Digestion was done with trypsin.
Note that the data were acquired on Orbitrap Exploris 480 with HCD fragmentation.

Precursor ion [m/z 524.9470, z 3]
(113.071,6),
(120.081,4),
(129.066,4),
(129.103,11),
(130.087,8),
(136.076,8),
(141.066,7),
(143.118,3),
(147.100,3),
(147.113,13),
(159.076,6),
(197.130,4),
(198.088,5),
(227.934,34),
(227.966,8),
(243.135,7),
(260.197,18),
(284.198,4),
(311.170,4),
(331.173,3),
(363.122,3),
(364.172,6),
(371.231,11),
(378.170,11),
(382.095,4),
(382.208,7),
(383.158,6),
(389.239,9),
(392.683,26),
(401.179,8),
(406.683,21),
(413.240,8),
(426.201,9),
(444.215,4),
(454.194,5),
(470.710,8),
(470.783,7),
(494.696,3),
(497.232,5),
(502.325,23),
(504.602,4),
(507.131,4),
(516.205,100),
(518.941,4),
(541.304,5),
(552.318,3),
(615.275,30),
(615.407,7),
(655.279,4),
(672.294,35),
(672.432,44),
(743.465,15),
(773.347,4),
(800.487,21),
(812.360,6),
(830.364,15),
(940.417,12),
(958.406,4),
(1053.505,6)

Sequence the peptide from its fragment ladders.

The neutral mass is 1571.819 Da for the 3+ precursor at m/z 524.9470.

From the C-terminus, the y series, with water plus one proton (19.018) as its origin:
y1 147.113: +128.095 = K
y2 260.197: +113.084 = L/I
y3 389.239: +129.042 = E
y4 502.325: +113.086 = L/I
y5 615.407: +113.082 = L/I
y6 672.432: +57.025 = G
y7 743.465: +71.033 = A
y8 800.487: +57.022 = G
Gap between the last y ion and the whole peptide (MH+): 772.34 = a gap, not read here

Here is the b series, read from the N-terminus and starting from a proton (1.007):
b 401.179: +400.172 = a gap, not read here
b 516.205: +115.026 = D
b 615.275: +99.070 = V
b 672.294: +57.019 = G
b 773.347: +101.053 = T
b 830.364: +57.017 = G

So far the sequence reads {400.172}DVGTGAGLLELK, with masses in place of the unread parts. L stands for leucine or isoleucine, which have the same mass.

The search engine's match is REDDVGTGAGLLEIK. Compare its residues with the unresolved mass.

- RED: calculated 400.171, observed 400.172
The whole peptide comes to 1571.816 Da, against 1571.819 measured.

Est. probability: 0.99
Peaks accounted for:
516.21	b(4)
672.43	y(6)
672.29	b(6)
615.28	b(5)
502.33	y(4)
800.49	y(8)
406.68	b(8)-H2O^2
260.20	y(2)
743.47	y(7)
830.36	b(8)
147.11	y(1)
940.42	b(10)-H2O
371.23	y(3)-H2O
129.10	y(1)-H2O
378.17	b(7)-H2O^2
389.24	y(3)
413.24	internal-GLLE
470.71	b(10)-H2O^2
130.09	y(1)-NH3
401.18	b(3)
470.78	y(10)-H2O^2
243.14	internal-LE
615.41	y(5)
141.07	internal-GT-H2O
1053.51	b(11)-H2O
159.08	internal-GT
812.36	b(8)-H2O
284.20	internal-GLL
773.35	b(7)
129.07	internal-GA
518.94	parent-H2O^3